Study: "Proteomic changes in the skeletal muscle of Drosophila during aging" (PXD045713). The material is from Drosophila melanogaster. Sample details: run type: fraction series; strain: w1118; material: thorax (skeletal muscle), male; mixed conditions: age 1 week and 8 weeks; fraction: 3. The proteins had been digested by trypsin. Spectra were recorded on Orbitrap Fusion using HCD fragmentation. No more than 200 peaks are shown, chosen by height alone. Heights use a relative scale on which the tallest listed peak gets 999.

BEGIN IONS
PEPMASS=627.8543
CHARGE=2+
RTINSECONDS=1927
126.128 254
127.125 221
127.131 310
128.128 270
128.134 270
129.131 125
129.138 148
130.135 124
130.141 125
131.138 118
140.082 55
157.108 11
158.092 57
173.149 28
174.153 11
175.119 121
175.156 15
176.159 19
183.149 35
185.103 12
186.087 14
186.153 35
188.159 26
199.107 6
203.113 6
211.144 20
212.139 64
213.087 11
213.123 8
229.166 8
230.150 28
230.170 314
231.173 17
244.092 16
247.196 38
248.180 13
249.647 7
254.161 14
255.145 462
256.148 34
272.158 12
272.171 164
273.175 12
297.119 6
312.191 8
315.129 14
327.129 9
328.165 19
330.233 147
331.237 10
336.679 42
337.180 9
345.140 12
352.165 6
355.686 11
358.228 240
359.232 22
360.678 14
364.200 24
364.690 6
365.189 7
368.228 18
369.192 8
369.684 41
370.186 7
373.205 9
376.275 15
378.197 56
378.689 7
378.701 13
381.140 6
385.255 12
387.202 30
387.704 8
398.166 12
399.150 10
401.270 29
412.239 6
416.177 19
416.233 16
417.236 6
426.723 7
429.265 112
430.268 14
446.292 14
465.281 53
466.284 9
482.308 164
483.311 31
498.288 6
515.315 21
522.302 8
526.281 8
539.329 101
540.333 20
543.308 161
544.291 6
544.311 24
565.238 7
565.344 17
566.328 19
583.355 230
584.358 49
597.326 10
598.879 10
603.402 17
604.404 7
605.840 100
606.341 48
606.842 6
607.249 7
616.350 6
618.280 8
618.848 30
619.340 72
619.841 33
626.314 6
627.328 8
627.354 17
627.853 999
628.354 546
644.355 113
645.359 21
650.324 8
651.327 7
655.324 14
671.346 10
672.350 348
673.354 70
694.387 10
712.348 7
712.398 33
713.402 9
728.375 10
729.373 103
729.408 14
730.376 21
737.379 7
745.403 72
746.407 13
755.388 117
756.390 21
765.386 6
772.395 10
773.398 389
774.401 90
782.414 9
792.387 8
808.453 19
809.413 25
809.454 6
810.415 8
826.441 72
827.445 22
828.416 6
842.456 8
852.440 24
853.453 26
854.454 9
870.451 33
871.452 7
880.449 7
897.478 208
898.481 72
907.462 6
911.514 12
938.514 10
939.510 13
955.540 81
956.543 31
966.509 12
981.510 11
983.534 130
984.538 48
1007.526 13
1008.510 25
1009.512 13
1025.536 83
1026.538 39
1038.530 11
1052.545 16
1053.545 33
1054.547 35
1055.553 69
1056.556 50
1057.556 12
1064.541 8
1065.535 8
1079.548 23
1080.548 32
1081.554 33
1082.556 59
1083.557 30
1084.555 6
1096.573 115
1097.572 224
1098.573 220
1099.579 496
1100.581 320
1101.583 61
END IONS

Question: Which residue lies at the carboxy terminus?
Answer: It is arginine (R).

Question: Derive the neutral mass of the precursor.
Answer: M = (m/z − 1.00728) × 2 = 1253.694 Da.

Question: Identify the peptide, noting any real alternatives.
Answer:
  (tmt)-QANETPLPR, probability 99%

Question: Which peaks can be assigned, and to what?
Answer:
precursor++ 627.85
precursor++ isotope 628.35
y2-NH3 255.15
b5 773.40
b4 672.35
cleaved tag 230.17
reporter 127.13
reporter 128.13
reporter 128.13
reporter 126.13
b1 358.23
y5 583.36
reporter 127.13
y8 897.48
y4 482.31
y2 272.17
b3 543.31
reporter 129.14
a1 330.23
b7 983.53
reporter 129.13
reporter 130.14
reporter 130.14
y1 175.12
reporter 131.14
b5-H2O 755.39
a4 644.36
b2 429.27
b5 isotope 774.40
a7 955.54
y8 isotope 898.48
precursor-NH3++ 619.34
y7 826.44
a5 745.40
b4 isotope 673.35
y1-NH3 158.09
y4-NH3 465.28
y5 isotope 584.36
b7 isotope 984.54
int PL-CO 183.15
y2-NH3 isotope 256.15
precursor-NH3++ isotope 619.84
y6 712.40
b6 870.45
y4 isotope 483.31
a7 isotope 956.54
precursor-H2O++ 618.85
a2 401.27
y7-NH3 809.41
b6-H2O 852.44
b3 isotope 544.31
y7 isotope 827.45
b1 isotope 359.23
a3 515.32
b5-H2O isotope 756.39
a4 isotope 645.36
int PL 211.14
int ANET 416.18
y5-NH3 566.33
y3-NH3 368.23
y5-H2O 565.34
cleaved tag isotope 231.17
int NE 244.09
y2-H2O 254.16
int AN 186.09
b2 isotope 430.27
b4-NH3 655.32
int ANE 315.13
a5 isotope 746.41
b7-NH3 966.51
y2 isotope 273.18
int NET 345.14
y3 385.26
y1-H2O 157.11
y6-H2O 694.39
a1 isotope 331.24
int NET-H2O 327.13
y4-NH3 isotope 466.28
y6 isotope 713.40
y7-NH3 isotope 810.42
int TPL 312.19
a6 842.46
b3-NH3 526.28
b6 isotope 871.45
y8-NH3 880.45
int ANE-H2O 297.12
b2-NH3 412.24
int TP 199.11

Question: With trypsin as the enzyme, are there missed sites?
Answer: No missed sites.

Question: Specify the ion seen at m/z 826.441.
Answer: The peak at m/z 826.441 is the ion y7, which here means the last 7 residues (NETPLPR), charge 1+.

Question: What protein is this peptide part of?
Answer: Isoform B of Pyruvate dehydrogenase E1 component subunit beta, mitochondrial (Pdhb, Q7K5K3-2), residues 246 to 254.

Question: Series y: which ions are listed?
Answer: y1, y2, y3, y4, y5, y6, y7 and y8.